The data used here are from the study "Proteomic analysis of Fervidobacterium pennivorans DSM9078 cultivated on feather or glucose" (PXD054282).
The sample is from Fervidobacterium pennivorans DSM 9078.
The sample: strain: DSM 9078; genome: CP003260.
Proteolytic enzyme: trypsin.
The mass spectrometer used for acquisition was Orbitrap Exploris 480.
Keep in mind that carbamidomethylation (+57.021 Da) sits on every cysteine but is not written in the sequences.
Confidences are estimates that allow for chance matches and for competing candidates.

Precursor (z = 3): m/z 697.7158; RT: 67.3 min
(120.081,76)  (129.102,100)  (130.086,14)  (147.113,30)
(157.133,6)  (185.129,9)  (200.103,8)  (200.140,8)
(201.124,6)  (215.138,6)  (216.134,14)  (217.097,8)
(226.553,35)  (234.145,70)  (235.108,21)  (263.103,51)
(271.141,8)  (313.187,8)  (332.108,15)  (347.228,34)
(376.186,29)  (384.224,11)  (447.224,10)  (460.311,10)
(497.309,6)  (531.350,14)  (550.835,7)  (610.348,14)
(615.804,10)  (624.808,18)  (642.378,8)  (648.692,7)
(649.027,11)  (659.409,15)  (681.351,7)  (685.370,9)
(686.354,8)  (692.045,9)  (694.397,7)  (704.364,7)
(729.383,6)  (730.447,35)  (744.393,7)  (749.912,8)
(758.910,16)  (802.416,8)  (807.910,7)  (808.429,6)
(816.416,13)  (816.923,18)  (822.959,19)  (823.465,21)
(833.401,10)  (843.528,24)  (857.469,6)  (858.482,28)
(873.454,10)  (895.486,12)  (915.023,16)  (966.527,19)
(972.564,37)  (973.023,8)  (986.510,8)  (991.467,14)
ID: FDLAKEEGTKELAQAIISK
Confidence: 0.99
Also possible: none found
Calculated monoisotopic mass: 2090.1259 Da; Mass error: -0.2 ppm
Fragment assignments: y1-H2O at 129.102; imm. F at 120.081; y2 at 234.145; b2 at 263.103; y9 at 972.564; y7 at 730.447; y3 at 347.228; y1 at 147.113; b3 at 376.186; y16^2 at 858.482; y8 at 843.528; y15^2 13C at 823.465; a2 at 235.108; y15^2 at 822.959; b11^2 at 624.808; b15^2 13C at 816.923; y17^2 at 915.023; y14^2 at 758.910; y6 at 659.409; y2-H2O at 216.134; y1-NH3 at 130.086; y5 at 531.350; b9 at 991.467; y17^3 at 610.348; b15^2 at 816.416; int. LAQA at 384.224; y18^3 13C at 649.027; b7 at 833.401; y4 at 460.311; b11-H2O^2 at 615.804; b4 at 447.224; int. LA at 185.129; precursor-NH3^3 at 692.045; b18^2 at 973.023; int. LAQ at 313.187; b6-H2O at 686.354; int. AQ at 200.103; y6-NH3 at 642.378; y14-H2O^2 at 749.912; int. AQA at 271.141; int. AK at 200.140; y13^2 at 694.397; b12^2 at 681.351; b15-NH3^2 at 807.910; y18^3 at 648.692; b6 at 704.364; y10^2 at 550.835; int. IS at 201.124; int. LA-CO at 157.133